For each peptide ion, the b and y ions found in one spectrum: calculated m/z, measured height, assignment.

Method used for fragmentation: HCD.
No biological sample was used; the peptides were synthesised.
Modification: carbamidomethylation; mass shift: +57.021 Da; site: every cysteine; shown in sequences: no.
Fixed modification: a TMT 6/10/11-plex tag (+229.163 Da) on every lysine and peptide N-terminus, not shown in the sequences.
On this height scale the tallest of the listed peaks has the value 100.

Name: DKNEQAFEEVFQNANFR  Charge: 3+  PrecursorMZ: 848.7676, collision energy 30
175.119 21 y1
322.187 8 y2
345.197 25 b1
351.731 5 b2^2
408.753 10 b3^2
436.230 9 y3
448.722 2 y7^2
473.274 48 b4^2
507.267 14 y4
537.303 87 b5^2
572.822 91 b6^2
621.310 27 y5
646.356 47 b7^2
710.877 62 b8^2
749.369 33 y6
775.399 100 b9^2
824.933 38 b10^2
896.437 71 y7
898.467 23 b11^2
945.541 9 b4
962.496 7 b12^2
995.506 38 y8
1019.518 3 b13^2
1055.036 2 b14^2
1073.599 9 b5
1100.553 8 y16^2
1112.058 1 b15^2
1124.548 35 y9
1144.636 9 b6
1185.592 15 b16^2
1253.591 31 y10
1291.705 3 b7
1400.659 24 y11
1420.747 3 b8
1471.696 15 y12
1549.790 5 b9
1599.755 5 y13
1648.858 2 b10
1728.798 2 y14
1842.841 1 y15

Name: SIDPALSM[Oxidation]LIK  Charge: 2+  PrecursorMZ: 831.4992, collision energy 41
317.202 33 b1
376.276 33 y1
430.286 14 b2
489.360 14 y2
545.313 100 b3
602.444 9 y3
642.366 4 b4
713.403 18 b5
826.487 9 b6
913.519 7 b7
1117.685 1 y8

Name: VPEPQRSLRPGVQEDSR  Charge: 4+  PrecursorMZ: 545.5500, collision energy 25
262.151 74 y2
329.239 5 b1
542.289 40 y14^3
555.334 28 b3
617.654 3 y16^3
622.323 2 y11^2
640.016 100 b15^3
669.027 2 b16^3

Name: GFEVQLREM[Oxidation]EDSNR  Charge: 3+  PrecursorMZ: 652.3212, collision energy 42
175.119 77 y1
287.192 16 b1
289.162 9 y2
376.194 100 y3
434.260 28 b2
491.221 18 y4
530.311 14 b7^2
563.303 98 b3
594.832 5 b8^2
620.263 12 y5
662.371 40 b4
790.430 17 b5
833.901 2 b12^2
903.514 7 b6

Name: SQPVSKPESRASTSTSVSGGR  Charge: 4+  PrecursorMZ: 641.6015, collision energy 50
175.119 45 y1
232.140 6 y2
289.162 13 y3
317.202 54 b1
376.194 29 y4
445.261 100 b2
475.262 15 y5
542.314 7 b3
543.340 24 b6^2
562.294 23 y6
583.300 2 y12^2
626.816 16 y13^2
634.355 2 b14^3
641.382 21 b4
656.387 7 b8^2
663.342 17 y7
668.037 2 b15^3
697.048 1 b16^3
699.903 3 b9^2
707.048 2 y19^3
728.414 14 b5
739.863 7 y15^2
750.374 24 y8
851.422 11 y9
938.454 16 y10
962.008 2 y17^2
1009.491 19 y11
1060.069 2 y19^2

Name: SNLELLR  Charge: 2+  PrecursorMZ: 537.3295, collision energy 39
175.119 82 y1
288.203 6 y2
317.202 9 b1
401.287 28 y3
431.245 24 b2
530.330 5 y4
544.329 33 b3
643.414 6 y5
673.372 100 b4
757.457 8 y6
786.456 46 b5
899.540 15 b6

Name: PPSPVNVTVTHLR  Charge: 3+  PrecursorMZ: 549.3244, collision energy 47
175.119 28 y1
213.135 3 y3^2
263.658 3 y4^2
288.203 9 y2
327.223 8 b1
425.262 9 y3
511.308 100 b3
526.310 18 y4
608.361 4 b4
625.378 17 y5
707.429 16 b5
726.426 22 y6
821.472 16 b6
825.494 5 y7
939.537 11 y8

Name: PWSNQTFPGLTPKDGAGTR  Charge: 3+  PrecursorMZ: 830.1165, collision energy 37
175.119 17 y1
461.247 100 y5
513.302 17 b2
515.796 17 y8^2
566.320 6 y9^2
576.274 3 y6
600.334 17 b3
622.862 3 y10^2
699.899 31 y12^2
714.377 17 b4
773.433 9 y13^2
823.957 6 y14^2
842.436 20 b5
943.484 29 b6
1014.551 17 b14^2
1030.584 17 y8
1090.552 17 b7
1131.632 9 y9
1157.615 3 b18^2
1301.737 6 y11
1398.790 17 y12

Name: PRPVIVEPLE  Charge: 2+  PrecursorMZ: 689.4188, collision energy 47
148.060 41 y1
261.145 57 y2
396.768 53 b5^2
446.303 46 b6^2
483.324 37 b2
510.824 28 b7^2
679.445 70 b4
792.529 100 b5
891.598 34 b6
1020.640 66 b7

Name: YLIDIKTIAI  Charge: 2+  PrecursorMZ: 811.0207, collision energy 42
393.234 84 b1
506.318 67 b2
602.889 28 b6^2
619.402 30 b3
653.413 27 b7^2
709.955 12 b8^2
734.429 100 b4
745.473 8 b9^2
774.529 16 y5
847.513 23 b5
887.613 11 y6
1002.640 8 y7
1115.724 9 y8
1228.808 6 y9

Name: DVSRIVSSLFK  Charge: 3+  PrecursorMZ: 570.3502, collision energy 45
344.203 70 b4^2
345.197 78 b1
376.276 100 y1
400.745 4 b5^2
444.266 58 b2
493.795 6 b7^2
523.344 96 y2
531.298 36 b3
537.311 26 b8^2
593.853 13 b9^2
633.393 6 y9^2
636.428 30 y3
667.388 6 b10^2
682.927 20 y10^2
687.399 7 b4
723.460 30 y4
810.492 51 y5
909.561 29 y6
1022.645 7 y7
1073.615 13 b8
1186.699 6 b9

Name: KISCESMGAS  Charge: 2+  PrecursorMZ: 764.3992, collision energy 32
106.050 2 y1
177.087 3 y2
234.108 2 y3
365.149 2 y4
538.812 35 b5^2
582.328 68 b6^2
587.428 8 b1
647.849 41 b7^2
676.359 100 b8^2
700.512 3 b2
711.878 48 b9^2
787.544 2 b3
947.575 1 b4
1076.617 5 b5
1163.649 6 b6
1294.690 1 b7
1351.711 2 b8